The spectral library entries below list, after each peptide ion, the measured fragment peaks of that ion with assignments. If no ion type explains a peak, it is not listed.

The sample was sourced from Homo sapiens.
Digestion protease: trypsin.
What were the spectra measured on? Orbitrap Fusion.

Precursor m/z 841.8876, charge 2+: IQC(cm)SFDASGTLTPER
[1441.621,100] (y13);
[860.446,49] (y8);
[401.214,46] (y3);
[1046.507,40] (y10);
[242.149,40] (b2);
[931.485,34] (y9);
[1280.611,33] (y12);
[773.413,31] (y7);
[502.262,18] (y4);
[403.164,16] (b3);
[225.123,14] (b2-NH3);
[776.337,13] (y14-H2O++);
[716.391,9] (y6);
[384.189,9] (y3-NH3);
[175.118,9] (y1);
[511.152,8] (C(cm)SFD internal)
How sure: 99%

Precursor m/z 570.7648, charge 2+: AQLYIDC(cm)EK
[941.426,100] (y7);
[200.103,84] (b2);
[828.343,64] (y6);
[665.281,36] (y5);
[183.076,33] (b2-NH3);
[552.198,23] (y4);
[129.102,23] (y1-H2O);
[313.187,15] (b3);
[437.171,15] (y3);
[136.075,14] (Imm-Y);
[1052.449,12] (y8-NH3);
[277.155,8] (LY internal);
[526.243,8] (y8-H2O++);
[249.160,7] (LY-CO internal);
[147.112,5] (y1);
[392.182,3] (YID internal);
[172.109,3] (a2);
[276.156,3] (y2);
[130.086,2] (y1-NH3)
How sure: 99%

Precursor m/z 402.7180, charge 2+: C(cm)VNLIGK
[233.095,100] (a2);
[204.134,47] (y2);
[544.347,37] (y5);
[317.218,28] (y3);
[228.134,21] (NL internal);
[134.026,21] (a1);
[341.219,16] (NLI internal);
[129.102,15] (y1-H2O);
[200.139,14] (NL-CO internal);
[186.123,9] (y2-H2O);
[147.112,9] (y1);
[527.321,9] (y5-NH3);
[375.134,8] (b3);
[261.091,8] (b2);
[430.300,8] (y4);
[357.122,7] (b3-H2O);
[243.080,6] (b2-H2O);
[643.415,5] (y6);
[130.086,5] (y1-NH3);
[87.055,4] (Imm-N);
[327.201,3] (VNL internal);
[358.107,3] (b3-NH3)
How sure: 99%

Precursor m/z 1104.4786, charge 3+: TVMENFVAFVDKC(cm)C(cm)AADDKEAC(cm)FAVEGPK
[1246.022,100] (y22++);
[1295.554,65] (y23++);
[173.127,63] (a2);
[1210.501,51] (y21++);
[201.122,45] (b2);
[1037.775,42] (y27+++);
[301.186,42] (y3);
[979.451,33] (y9);
[722.315,32] (b6);
[1029.918,32] (y18++);
[1108.491,31] (y10);
[1136.971,29] (y20++);
[1369.088,28] (y24++);
[1426.101,26] (y25++);
[1556.153,25] (y27++);
[1087.438,25] (y19++);
[618.799,23] (y11++);
[1236.584,22] (y11);
[375.131,21] (MEN internal);
[1490.634,21] (y26++);
[1351.612,20] (y12);
[676.312,19] (y12++);
[704.307,19] (b6-H2O);
[705.296,18] (b6-NH3);
[908.409,18] (y8);
[1098.812,16] (precursor-NH3+++);
[430.229,15] (y4);
[261.090,15] (ME internal);
[1482.117,15] (y26-NH3++);
[461.207,14] (b4);
[1466.633,14] (y13);
[1237.021,13] (y22-H2O++);
[821.381,11] (b7);
[1537.697,10] (y14);
[747.399,9] (y7);
[733.824,9] (y13++);
[332.163,9] (b3);
[529.302,9] (y5);
[558.228,9] (b5-NH3);
[875.392,9] (b8-NH3);
[361.185,8] (NFV internal);
[965.879,8] (y17++);
[1547.655,8] (y27-NH3++);
[1930.771,8] (y17);
[318.183,7] (FVA internal);
[1417.601,7] (y25-NH3++);
[769.347,7] (y14++);
[557.236,7] (b5-H2O);
[575.252,7] (b5);
[1090.483,7] (y10-H2O)
How sure: 99%